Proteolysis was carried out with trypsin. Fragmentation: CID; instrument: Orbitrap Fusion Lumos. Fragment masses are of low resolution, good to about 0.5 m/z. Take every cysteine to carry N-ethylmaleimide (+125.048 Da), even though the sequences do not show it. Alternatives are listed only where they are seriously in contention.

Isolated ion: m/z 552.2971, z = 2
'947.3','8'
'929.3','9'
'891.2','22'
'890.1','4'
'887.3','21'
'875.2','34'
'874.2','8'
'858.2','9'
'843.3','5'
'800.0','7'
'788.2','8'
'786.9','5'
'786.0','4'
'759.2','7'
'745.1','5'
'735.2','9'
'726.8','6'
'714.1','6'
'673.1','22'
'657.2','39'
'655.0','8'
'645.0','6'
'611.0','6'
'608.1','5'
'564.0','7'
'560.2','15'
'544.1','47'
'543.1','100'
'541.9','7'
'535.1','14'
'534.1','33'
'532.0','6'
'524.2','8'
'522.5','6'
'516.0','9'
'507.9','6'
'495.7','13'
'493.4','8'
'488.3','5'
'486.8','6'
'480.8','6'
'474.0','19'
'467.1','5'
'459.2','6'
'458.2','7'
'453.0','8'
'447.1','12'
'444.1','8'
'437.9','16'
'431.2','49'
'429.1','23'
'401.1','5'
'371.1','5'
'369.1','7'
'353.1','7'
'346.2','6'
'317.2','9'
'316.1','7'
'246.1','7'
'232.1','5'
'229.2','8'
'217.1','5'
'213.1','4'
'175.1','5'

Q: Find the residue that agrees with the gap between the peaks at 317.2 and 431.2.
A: gap=114.0; residue=asparagine (N); residue mass=114.0

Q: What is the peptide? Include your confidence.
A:
- LDSMLINAAR, 99%

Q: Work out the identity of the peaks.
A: 175.1 [y1 +R], 246.1 [y2 +A], 317.2 [y3 +A], 431.2 [y4 +N], 657.2 [y6 +LI], 788.2 [y7 +M], 875.2 [y8 +S], 495.7 [y9^2 +D], 316.1 [b3 +LDS], 447.1 [b4 +M], 560.2 [b5 +L], 673.1 [b6 +I], 858.2 [b8 +NA], 929.3 [b9 +A], 655.0 [b6-H2O], 759.2 [a7], 429.1 [b4-H2O or y8-H2O^2], 543.1 [prec-H2O^2]

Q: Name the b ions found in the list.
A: b3, b4, b5, b6, b8 and b9.

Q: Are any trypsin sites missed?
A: There are none.

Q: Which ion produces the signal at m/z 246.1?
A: The m/z 246.1 peak is y2, meaning the last 2 residues (AR), charge 1+.